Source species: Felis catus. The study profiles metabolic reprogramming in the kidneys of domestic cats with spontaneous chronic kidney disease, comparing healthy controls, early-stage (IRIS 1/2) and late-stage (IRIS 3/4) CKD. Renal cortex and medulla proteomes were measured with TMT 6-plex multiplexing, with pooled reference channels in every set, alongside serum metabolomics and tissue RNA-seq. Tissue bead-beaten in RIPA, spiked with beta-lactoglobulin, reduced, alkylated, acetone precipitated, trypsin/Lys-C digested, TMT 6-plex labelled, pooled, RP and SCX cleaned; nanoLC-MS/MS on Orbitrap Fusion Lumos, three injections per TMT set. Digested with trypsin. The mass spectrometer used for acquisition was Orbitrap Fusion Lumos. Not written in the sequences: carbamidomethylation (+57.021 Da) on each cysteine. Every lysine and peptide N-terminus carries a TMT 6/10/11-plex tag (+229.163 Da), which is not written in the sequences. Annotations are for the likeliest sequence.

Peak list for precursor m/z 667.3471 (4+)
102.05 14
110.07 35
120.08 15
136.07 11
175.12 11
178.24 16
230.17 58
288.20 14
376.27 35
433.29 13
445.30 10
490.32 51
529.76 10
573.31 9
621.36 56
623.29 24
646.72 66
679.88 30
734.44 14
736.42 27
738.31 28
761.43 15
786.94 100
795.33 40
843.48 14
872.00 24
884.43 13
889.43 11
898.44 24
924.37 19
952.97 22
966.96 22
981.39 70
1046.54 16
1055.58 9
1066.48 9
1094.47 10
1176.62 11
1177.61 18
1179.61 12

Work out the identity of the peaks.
{"376.27": "y1 +K", "490.32": "y2 +N", "621.36": "y3 +M", "734.44": "y4 +L", "1055.58": "y7 +PSH", "679.88": "y9++ +FR", "736.42": "y10++ +L", "786.94": "y11++ +T", "843.48": "y12++ +I", "872.00": "y13++ +G", "623.29": "b3 +YDD", "738.31": "b4 +N[Deamidated]", "795.33": "b5 +G", "924.37": "b6 +E", "981.39": "b7 +G", "1094.47": "b8 +I", "898.44": "b14++", "966.96": "b15++ +H", "889.43": "b14-H2O++", "1066.48": "a8", "102.05": "imm(E)", "110.07": "imm(H)", "120.08": "imm(F)", "136.07": "imm(Y)", "230.17": "intact tag"}

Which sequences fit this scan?
YDDN[Deamidated]GEGITLFRPSHLMNK
Confidence: confident, 99%

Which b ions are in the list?
b3, b4, b5, b6, b7, b8, b14 and b15.

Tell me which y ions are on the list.
y1, y2, y3, y4, y7, y9, y10, y11, y12 and y13.

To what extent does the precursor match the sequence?
The deviation from the calculated m/z of 667.3467 is +0.6 ppm.